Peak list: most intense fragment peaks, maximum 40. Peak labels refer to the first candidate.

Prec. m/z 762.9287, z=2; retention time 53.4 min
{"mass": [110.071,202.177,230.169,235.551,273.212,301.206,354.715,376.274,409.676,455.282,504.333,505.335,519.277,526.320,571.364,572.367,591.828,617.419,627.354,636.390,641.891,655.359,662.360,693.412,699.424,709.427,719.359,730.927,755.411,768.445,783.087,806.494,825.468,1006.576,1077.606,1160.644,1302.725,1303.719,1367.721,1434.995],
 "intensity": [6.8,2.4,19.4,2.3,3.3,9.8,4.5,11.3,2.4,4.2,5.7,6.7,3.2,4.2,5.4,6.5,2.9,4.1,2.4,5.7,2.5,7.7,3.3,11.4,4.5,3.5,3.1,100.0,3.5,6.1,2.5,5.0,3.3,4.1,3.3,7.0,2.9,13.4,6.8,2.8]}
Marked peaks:
y1 +K[TMT6plex] 376.274
y3 +PY 636.390
y4 +G 693.412
y5 +L 806.494
y7 +AE 1006.576
y8 +A 1077.606
b1 +[TMT6plex]-A 301.206
b3 +M[Oxidation]A 519.277
b5 +AE 719.359
y9-CH4SO 1160.644
b3-CH4SO 455.282
b4-CH4SO 526.320
b5-CH4SO 655.359
b6-CH4SO 768.445
b7-CH4SO 825.468
a1 273.212
prec-CH4SO 2+ 730.927
intact tag 230.169
Best match: [TMT6plex]-AM[Oxidation]AAELGPYK[TMT6plex]
Chance of being right: 99%
Precursor mass error: +0.3 ppm; Neutral mass: 1523.843 Da; Order not shown by the fragments: A4-E5, P8-Y9

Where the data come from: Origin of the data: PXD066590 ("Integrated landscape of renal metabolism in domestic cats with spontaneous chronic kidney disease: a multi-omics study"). Sampled organism(s): Felis catus. Proteins were subjected to digestion with trypsin. Mass spectrometer: Orbitrap Fusion Lumos.